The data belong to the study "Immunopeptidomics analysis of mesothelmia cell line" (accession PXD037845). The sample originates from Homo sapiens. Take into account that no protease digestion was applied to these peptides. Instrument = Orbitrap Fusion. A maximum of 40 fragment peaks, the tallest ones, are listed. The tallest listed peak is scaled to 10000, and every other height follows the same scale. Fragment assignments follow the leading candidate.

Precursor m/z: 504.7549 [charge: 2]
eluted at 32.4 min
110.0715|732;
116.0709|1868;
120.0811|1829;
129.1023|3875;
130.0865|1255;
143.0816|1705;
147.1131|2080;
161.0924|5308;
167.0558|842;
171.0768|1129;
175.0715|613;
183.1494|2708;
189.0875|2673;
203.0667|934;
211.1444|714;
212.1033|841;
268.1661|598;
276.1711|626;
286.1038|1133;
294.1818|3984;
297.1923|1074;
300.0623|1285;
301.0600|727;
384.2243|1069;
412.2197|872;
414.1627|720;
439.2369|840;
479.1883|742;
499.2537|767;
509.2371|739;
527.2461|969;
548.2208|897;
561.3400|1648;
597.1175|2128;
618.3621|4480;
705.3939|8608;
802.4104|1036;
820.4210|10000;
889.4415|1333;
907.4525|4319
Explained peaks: 120.0811 -> imm(F), 129.1023 -> y1-H2O, 130.0865 -> y1-NH3, 147.1131 -> y1, 161.0924 -> a2, 171.0768 -> b2-H2O, 175.0715 -> int. SD-CO, 183.1494 -> int. PI-CO, 189.0875 -> b2, 203.0667 -> int. SD, 211.1444 -> int. PI, 212.1033 -> int. GGP, 268.1661 -> int. GPI, 276.1711 -> y2-H2O, 286.1038 -> b3-H2O, 294.1818 -> y2, 561.3400 -> y5, 618.3621 -> y6, 705.3939 -> y7, 802.4104 -> y8-H2O, 820.4210 -> y8, 889.4415 -> y9-H2O, 907.4525 -> y9
Leading candidate: TSDSGGPIFK (confidence 99%)
Modifications: none; Formula: C44H69N11O16; Calculated monoisotopic mass: 1007.4924 Da; Explained intensity: 77%; From protein: Laminin subunit alpha-3 (LAMA3, Q16787); Taxon: Homo sapiens; Observed mass: 1007.495 Da; Order not shown by the fragments: G6-I8